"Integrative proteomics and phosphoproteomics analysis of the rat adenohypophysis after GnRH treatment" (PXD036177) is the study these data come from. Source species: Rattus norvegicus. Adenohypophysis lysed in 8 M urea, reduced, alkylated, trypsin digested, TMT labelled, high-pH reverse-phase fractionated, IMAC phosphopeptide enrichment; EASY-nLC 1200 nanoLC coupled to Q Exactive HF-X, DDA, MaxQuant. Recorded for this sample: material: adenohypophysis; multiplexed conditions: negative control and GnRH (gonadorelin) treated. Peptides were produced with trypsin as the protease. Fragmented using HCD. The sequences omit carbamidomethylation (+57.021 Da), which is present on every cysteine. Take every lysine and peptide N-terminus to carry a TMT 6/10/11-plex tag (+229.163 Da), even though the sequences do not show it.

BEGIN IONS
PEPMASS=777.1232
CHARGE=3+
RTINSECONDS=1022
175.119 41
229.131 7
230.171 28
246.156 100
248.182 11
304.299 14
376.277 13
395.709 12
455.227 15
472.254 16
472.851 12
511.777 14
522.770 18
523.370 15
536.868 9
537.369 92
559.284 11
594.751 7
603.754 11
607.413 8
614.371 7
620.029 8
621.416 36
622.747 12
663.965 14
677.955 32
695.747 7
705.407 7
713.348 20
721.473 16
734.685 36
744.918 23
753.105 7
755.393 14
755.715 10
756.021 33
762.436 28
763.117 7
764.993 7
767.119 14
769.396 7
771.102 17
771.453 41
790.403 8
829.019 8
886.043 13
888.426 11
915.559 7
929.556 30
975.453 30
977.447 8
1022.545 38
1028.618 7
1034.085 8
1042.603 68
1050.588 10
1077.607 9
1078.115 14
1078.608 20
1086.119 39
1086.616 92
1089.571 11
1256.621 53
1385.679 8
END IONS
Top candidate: KKEPAISSQNSPEAR
Match confidence: 99%
Organism: Rattus norvegicus
Precursor neutral mass: 2328.348 Da
Order not fixed by the main ion series: K1-K2, P4-A5, P12-E13
Assigned peaks: y(2) = 246.156, b(3)++ = 537.369, b(13)++ = 1042.603, y(12) = 1256.621, y(1) = 175.119, prec-NH3+++ = 771.453, b(5)++ = 621.416, b(6)++ = 677.955, b(11)++ = 929.556, y(9) = 975.453, cleaved tag = 230.171, b(14)++ isotope = 1078.608, y(4) = 472.254, b(7)++ = 721.473, y(4)-NH3 = 455.227, b(14)++ = 1078.115, b(10)++ = 886.043, b(2)++ = 472.851, y(5) = 559.284, y(8) = 888.426, b(9)++ = 829.019, y(13) = 1385.679, b(13)-NH3++ = 1034.085, b(8)++ = 764.993, y(2)-NH3 = 229.131